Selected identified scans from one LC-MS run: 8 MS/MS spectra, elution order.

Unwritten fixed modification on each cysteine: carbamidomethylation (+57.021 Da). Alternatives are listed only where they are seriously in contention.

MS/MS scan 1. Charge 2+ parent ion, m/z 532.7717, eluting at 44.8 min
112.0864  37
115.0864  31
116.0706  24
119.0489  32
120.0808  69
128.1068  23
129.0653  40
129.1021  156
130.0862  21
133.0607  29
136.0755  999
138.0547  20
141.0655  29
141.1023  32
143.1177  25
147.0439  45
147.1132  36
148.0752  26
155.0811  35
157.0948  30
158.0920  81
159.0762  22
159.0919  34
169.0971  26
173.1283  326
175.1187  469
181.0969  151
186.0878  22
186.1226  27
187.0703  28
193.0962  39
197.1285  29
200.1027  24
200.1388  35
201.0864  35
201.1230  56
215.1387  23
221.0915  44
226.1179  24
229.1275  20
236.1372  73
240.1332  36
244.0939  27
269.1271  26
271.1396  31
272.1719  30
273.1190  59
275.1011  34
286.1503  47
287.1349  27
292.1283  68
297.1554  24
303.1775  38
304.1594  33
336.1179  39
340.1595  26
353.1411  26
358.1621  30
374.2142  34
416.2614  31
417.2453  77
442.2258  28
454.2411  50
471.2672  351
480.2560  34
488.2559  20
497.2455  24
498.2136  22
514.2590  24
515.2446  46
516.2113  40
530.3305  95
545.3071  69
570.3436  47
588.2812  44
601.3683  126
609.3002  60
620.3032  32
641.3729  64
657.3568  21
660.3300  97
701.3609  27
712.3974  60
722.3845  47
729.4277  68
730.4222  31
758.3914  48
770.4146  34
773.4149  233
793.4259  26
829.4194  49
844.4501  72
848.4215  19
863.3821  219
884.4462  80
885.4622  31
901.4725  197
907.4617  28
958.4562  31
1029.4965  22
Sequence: YGDQALLER
P(correct): 0.99
Also possible: none in contention
Molecular formula: C46H73N13O16; Monoisotopic mass: 1063.5298 Da; Backbone bonds with an ion: 8 of 8
Peaks accounted for: 112.0864 (R-NH3 immonium), 136.0755 (Y immonium), 158.0920 (y1-NH3), 175.1187 (y1), 193.0962 (a2), 221.0915 (b2), 286.1503 (y2-H2O), 287.1349 (y2-NH3), 304.1594 (y2), 336.1179 (b3), 417.2453 (y3), 530.3305 (y4), 601.3683 (y5), 712.3974 (y6-NH3), 729.4277 (y6), 844.4501 (y7), 884.4462 (y8-NH3), 901.4725 (y8)
Probably mixed in: GVNAIEYAAR (2+, m/z 532.28): 271.1396 (b3), 480.2560 (y4), 609.3002 (y5), 722.3845 (y6), 907.4617 (y8)

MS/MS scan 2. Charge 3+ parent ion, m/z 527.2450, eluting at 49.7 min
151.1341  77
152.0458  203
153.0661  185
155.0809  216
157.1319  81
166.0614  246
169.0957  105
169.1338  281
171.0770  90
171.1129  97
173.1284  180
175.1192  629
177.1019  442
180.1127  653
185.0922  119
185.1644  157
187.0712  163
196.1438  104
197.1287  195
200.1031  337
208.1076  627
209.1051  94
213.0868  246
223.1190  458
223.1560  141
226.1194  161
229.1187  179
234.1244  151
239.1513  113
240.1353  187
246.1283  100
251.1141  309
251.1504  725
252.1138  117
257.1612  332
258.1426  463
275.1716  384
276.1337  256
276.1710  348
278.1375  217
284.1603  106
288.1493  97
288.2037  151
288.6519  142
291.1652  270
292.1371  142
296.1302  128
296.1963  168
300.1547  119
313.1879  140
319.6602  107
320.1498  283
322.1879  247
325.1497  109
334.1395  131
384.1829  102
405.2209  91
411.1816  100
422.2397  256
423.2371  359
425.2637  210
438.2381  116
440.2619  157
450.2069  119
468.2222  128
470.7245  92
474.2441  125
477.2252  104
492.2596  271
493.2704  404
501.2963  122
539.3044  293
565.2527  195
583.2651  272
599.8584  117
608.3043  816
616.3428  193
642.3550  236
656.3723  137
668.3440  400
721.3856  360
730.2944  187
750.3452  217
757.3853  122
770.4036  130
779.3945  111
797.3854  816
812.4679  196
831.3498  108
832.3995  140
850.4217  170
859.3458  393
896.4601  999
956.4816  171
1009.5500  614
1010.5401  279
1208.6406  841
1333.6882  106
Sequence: IHATCM(+15.99)ELDAFQK
P(correct): 0.99
Also possible: none in contention
Molecular formula: C67H106N18O22S2; Monoisotopic mass: 1578.7170 Da; Backbone bonds with an ion: 9 of 12
Peaks accounted for: 223.1560 (a2), 251.1504 (b2), 257.1612 (y2-H2O), 258.1426 (y2-NH3), 275.1716 (y2), 292.1371 (b5²⁺), 300.1547 (internal-LDA), 322.1879 (b3), 334.1395 (internal-DAF), 405.2209 (b4-H2O), 422.2397 (y3), 423.2371 (b4), 565.2527 (b5-H2O), 583.2651 (b5), 608.3043 (y5), 721.3856 (y6), 730.2944 (b6), 831.3498 (a7), 850.4217 (y7), 859.3458 (b7)

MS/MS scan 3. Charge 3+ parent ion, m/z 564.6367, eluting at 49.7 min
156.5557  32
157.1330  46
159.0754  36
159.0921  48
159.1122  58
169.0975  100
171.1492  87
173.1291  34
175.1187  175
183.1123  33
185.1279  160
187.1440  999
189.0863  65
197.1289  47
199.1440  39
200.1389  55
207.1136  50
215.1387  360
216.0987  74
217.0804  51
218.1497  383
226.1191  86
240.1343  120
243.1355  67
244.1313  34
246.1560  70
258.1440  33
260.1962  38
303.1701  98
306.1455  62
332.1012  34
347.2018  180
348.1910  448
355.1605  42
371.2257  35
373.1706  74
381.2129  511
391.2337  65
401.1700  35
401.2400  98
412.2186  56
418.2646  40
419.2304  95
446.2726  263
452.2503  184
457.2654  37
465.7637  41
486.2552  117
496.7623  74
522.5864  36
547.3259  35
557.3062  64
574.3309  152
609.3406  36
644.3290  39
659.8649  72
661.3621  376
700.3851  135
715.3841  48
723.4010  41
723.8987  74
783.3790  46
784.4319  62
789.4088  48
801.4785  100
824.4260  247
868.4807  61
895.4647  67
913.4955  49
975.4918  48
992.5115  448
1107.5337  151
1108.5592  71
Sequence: TLIEKDPAYSQVTAR
P(correct): 0.99
Also possible: none in contention
Molecular formula: C74H122N20O25; Monoisotopic mass: 1690.8890 Da; Backbone bonds with an ion: 12 of 14
Peaks accounted for: 169.0975 (internal-PA), 175.1187 (y1), 187.1440 (a2), 197.1289 (b2-H2O), 215.1387 (b2), 216.0987 (internal-SQ), 240.1343 (internal-EK-H2O), 243.1355 (internal-IE), 244.1313 (internal-KD), 246.1560 (y2), 258.1440 (internal-EK), 347.2018 (y3), 355.1605 (internal-EKD-H2O), 371.2257 (internal-IEK), 373.1706 (internal-EKD), 412.2186 (internal-KDPA), 446.2726 (y4), 457.2654 (b4), 486.2552 (internal-IEKD), 496.7623 (y9²⁺), 557.3062 (y5-NH3), 574.3309 (y5), 644.3290 (y6-NH3), 661.3621 (y6), 700.3851 (b6), 824.4260 (y7), 868.4807 (b8), 895.4647 (y8), 975.4918 (y9-NH3), 992.5115 (y9), 1107.5337 (y10)

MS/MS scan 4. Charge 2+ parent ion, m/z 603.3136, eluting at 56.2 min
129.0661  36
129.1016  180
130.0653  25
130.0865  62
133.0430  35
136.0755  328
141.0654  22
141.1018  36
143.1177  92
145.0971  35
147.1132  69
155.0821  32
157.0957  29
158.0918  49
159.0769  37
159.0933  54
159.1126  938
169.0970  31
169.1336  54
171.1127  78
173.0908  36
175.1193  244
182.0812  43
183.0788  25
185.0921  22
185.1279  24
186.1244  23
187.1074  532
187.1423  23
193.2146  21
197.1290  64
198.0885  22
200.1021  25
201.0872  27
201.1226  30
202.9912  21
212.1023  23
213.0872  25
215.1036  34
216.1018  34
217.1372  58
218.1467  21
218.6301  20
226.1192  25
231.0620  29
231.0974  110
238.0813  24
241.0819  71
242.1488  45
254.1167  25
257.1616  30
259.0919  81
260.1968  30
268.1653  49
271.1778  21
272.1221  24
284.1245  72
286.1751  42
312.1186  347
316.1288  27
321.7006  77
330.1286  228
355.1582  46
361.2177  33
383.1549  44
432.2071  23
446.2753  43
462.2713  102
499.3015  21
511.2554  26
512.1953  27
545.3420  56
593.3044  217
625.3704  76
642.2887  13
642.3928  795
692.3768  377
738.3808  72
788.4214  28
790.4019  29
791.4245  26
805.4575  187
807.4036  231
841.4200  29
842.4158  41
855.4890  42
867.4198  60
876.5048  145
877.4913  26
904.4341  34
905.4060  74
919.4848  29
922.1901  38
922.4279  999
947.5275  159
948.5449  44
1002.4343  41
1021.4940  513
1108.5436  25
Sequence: EEAAYPVASLR
P(correct): 0.99
Also possible: none in contention
Molecular formula: C53H84N14O18; Monoisotopic mass: 1204.6088 Da; Backbone bonds with an ion: 7 of 10
Peaks accounted for: 136.0755 (Y immonium), 158.0918 (y1-NH3), 175.1193 (y1), 231.0974 (a2), 241.0819 (b2-H2O), 259.0919 (b2), 268.1653 (internal-PVA), 271.1778 (y2-NH3), 272.1221 (internal-EAA), 312.1186 (b3-H2O), 321.7006 (y6²⁺), 330.1286 (b3), 383.1549 (b4-H2O), 446.2753 (y4), 545.3420 (y5), 625.3704 (y6-NH3), 642.3928 (y6), 788.4214 (y7-NH3), 805.4575 (y7), 876.5048 (y8), 947.5275 (y9)

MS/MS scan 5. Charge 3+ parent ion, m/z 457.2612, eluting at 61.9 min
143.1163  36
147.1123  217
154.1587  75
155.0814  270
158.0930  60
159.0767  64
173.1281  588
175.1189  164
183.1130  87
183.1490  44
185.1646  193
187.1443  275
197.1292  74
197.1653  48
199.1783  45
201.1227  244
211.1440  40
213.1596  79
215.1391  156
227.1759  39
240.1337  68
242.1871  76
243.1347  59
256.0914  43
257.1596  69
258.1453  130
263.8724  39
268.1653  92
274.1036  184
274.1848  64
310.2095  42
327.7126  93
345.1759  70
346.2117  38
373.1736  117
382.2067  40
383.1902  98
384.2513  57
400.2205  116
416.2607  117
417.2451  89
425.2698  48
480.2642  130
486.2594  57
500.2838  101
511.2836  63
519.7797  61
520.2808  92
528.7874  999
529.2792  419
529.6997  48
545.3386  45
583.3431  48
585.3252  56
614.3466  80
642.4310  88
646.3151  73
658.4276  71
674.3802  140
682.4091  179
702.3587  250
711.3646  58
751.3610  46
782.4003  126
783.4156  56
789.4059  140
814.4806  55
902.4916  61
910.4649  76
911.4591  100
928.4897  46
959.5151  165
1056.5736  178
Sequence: ISLPGLDKEAAQK
P(correct): 0.98
Also possible: none in contention
Molecular formula: C60H104N16O20; Monoisotopic mass: 1368.7613 Da; Backbone bonds with an ion: 9 of 12
Peaks accounted for: 147.1123 (y1), 155.0814 (internal-PG), 173.1281 (a2), 183.1130 (b2-H2O), 183.1490 (internal-LP-CO), 201.1227 (b2), 211.1440 (internal-LP), 257.1596 (y2-H2O), 258.1453 (y2-NH3), 268.1653 (internal-LPG), 346.2117 (y3), 373.1736 (internal-DKE), 383.1902 (internal-PGLD), 400.2205 (y4-NH3), 417.2451 (y4), 480.2642 (y9²⁺), 511.2836 (internal-PGLDK), 519.7797 (y10-H2O²⁺), 520.2808 (y10-NH3²⁺), 528.7874 (y10²⁺), 585.3252 (y11²⁺), 674.3802 (y6), 789.4059 (y7), 902.4916 (y8), 959.5151 (y9), 1056.5736 (y10)

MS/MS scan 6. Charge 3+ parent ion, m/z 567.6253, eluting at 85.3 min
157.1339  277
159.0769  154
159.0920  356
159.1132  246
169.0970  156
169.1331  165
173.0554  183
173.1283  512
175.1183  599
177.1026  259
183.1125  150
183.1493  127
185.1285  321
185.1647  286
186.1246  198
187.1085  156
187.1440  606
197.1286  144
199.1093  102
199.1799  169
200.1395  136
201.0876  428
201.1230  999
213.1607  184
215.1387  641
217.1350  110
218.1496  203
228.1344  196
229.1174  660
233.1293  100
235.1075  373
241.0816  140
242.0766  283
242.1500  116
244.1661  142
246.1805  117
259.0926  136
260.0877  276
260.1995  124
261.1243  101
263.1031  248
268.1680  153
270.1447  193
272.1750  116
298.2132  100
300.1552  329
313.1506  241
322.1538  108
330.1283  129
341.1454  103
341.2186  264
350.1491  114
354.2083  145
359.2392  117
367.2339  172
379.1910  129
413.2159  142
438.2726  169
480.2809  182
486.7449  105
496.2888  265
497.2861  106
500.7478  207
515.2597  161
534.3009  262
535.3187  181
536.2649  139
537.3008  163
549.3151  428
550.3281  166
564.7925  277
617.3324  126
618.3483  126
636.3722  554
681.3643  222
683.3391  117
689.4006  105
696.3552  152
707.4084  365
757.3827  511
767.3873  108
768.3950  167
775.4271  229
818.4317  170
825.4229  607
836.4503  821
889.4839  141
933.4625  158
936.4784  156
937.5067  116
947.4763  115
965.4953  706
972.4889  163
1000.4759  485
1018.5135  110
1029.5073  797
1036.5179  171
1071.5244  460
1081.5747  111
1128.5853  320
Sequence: GDSVTLVGFGSFSSGKR
P(correct): 0.99
Also possible: none in contention
Molecular formula: C74H117N21O25; Monoisotopic mass: 1699.8529 Da; Backbone bonds with an ion: 10 of 16
Peaks accounted for: 173.0554 (b2), 175.1183 (y1), 242.0766 (b3-H2O), 260.0877 (b3), 341.1454 (b4-H2O), 413.2159 (y8²⁺), 486.7449 (y9²⁺), 515.2597 (y10²⁺), 534.3009 (y5), 564.7925 (y11²⁺), 681.3643 (y6), 768.3950 (y7), 825.4229 (y8), 933.4625 (b10), 972.4889 (y9), 1029.5073 (y10), 1128.5853 (y11)

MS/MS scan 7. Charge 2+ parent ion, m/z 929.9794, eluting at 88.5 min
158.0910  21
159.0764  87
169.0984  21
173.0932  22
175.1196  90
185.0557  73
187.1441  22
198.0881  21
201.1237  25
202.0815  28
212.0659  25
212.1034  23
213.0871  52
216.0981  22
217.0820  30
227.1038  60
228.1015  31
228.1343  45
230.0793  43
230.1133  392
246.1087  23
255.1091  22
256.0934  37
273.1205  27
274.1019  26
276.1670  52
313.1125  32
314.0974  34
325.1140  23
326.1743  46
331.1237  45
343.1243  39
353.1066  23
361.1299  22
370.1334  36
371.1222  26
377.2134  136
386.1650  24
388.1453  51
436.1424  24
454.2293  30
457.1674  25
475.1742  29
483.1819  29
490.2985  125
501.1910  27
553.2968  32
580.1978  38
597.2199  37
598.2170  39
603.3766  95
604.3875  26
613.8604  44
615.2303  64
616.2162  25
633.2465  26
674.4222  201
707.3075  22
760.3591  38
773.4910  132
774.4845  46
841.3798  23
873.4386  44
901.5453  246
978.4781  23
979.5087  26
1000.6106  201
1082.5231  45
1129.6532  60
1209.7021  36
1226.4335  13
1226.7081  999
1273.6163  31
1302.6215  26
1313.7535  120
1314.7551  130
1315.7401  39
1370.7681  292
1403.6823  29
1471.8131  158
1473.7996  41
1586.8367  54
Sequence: GTNDTGSPEVQVALLTTR
P(correct): 0.99
Also possible: none in contention
Molecular formula: C77H131N23O30; Monoisotopic mass: 1857.9432 Da; Backbone bonds with an ion: 16 of 17
Peaks accounted for: 158.0910 (y1-NH3), 159.0764 (b2), 175.1196 (y1), 198.0881 (internal-TN-H2O), 202.0815 (internal-ND-CO), 216.0981 (internal-TN), 217.0820 (internal-DT), 227.1038 (internal-PE), 228.1343 (internal-VQ), 230.0793 (internal-ND), 246.1087 (internal-TGS), 255.1091 (b3-H2O), 256.0934 (b3-NH3), 273.1205 (b3), 274.1019 (internal-DTG), 276.1670 (y2), 313.1125 (internal-TND-H2O), 331.1237 (internal-TND), 370.1334 (b4-H2O), 371.1222 (b4-NH3), 377.2134 (y3), 388.1453 (b4), 454.2293 (internal-PEVQ), 490.2985 (y4), 553.2968 (internal-PEVQV), 603.3766 (y5), 613.8604 (y11²⁺), 615.2303 (b7-H2O), 616.2162 (b7-NH3), 633.2465 (b7), 674.4222 (y6), 773.4910 (y7), 901.5453 (y8), 1000.6106 (y9), 1129.6532 (y10), 1209.7021 (y11-NH3), 1226.7081 (y11), 1313.7535 (y12), 1314.7551 (y12 M+1), 1370.7681 (y13), 1471.8131 (y14), 1586.8367 (y15)

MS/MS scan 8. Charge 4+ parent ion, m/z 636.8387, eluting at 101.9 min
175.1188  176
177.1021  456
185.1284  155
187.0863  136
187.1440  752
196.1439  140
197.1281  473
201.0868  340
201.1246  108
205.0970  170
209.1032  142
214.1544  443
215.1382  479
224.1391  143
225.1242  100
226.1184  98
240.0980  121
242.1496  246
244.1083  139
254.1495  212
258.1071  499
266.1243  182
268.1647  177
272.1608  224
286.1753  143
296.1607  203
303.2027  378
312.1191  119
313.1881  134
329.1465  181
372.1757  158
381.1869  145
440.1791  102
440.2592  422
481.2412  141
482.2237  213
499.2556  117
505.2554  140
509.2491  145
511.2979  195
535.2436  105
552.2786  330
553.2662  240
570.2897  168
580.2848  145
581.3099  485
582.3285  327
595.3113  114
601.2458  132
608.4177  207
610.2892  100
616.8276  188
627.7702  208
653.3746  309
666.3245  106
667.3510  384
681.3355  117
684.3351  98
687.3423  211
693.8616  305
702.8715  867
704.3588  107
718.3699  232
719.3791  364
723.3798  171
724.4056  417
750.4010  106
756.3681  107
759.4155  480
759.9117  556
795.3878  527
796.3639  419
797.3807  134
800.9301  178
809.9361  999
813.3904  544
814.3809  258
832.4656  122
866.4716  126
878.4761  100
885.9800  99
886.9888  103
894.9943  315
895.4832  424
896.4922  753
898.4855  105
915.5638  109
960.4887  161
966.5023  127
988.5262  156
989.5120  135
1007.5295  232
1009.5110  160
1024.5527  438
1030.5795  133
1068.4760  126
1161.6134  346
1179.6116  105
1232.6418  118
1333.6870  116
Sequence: QLAEGAWGITLATAHQTAAAAAHGVK
P(correct): 0.99
Also possible: none in contention
Molecular formula: C112H178N34O34; Monoisotopic mass: 2543.3245 Da; Backbone bonds with an ion: 20 of 25
Peaks accounted for: 185.1284 (internal-LA), 187.1440 (internal-IT-CO), 197.1281 (internal-IT-H2O), 201.0868 (internal-AE), 209.1032 (internal-AH), 214.1544 (a2), 215.1382 (internal-IT), 224.1391 (b2-H2O), 225.1242 (b2-NH3), 240.0980 (internal-AEG-H2O), 242.1496 (b2), 244.1083 (internal-WG), 254.1495 (internal-GIT-H2O), 258.1071 (internal-AEG), 266.1243 (internal-HQ), 272.1608 (internal-GIT), 286.1753 (y3-NH3), 296.1607 (b3-NH3), 303.2027 (y3), 313.1881 (b3), 329.1465 (internal-AEGA), 381.1869 (internal-ATAH), 440.2592 (y4), 481.2412 (b5-H2O), 482.2237 (b5-NH3), 499.2556 (b5), 511.2979 (y5), 552.2786 (b6-H2O), 553.2662 (b6-NH3), 570.2897 (b6), 581.3099 (y12²⁺), 582.3285 (y6), 616.8276 (y13²⁺), 653.3746 (y7), 667.3510 (y14²⁺), 693.8616 (y15-H2O²⁺), 702.8715 (y15²⁺), 724.4056 (y8), 750.4010 (y16-H2O²⁺), 756.3681 (b7), 759.4155 (y16²⁺), 759.9117 (y16²⁺ M+1), 795.3878 (b8-H2O), 796.3639 (b8-NH3), 800.9301 (y17-H2O²⁺), 809.9361 (y17²⁺), 813.3904 (b8), 866.4716 (y18²⁺), 878.4761 (y10-H2O), 885.9800 (y19-H2O²⁺), 894.9943 (y19²⁺), 896.4922 (y10), 1007.5295 (y11-NH3), 1009.5110 (b10-H2O), 1024.5527 (y11), 1161.6134 (y12), 1232.6418 (y13), 1333.6870 (y14)

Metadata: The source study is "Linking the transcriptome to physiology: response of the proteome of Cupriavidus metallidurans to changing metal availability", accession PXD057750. Sample: Cupriavidus metallidurans CH34. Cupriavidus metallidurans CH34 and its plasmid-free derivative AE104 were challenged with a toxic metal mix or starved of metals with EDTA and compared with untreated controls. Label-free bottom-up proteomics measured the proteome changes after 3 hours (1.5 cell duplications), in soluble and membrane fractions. Protease used: trypsin. Which instrument and fragmentation? Orbitrap Exploris 480 and HCD.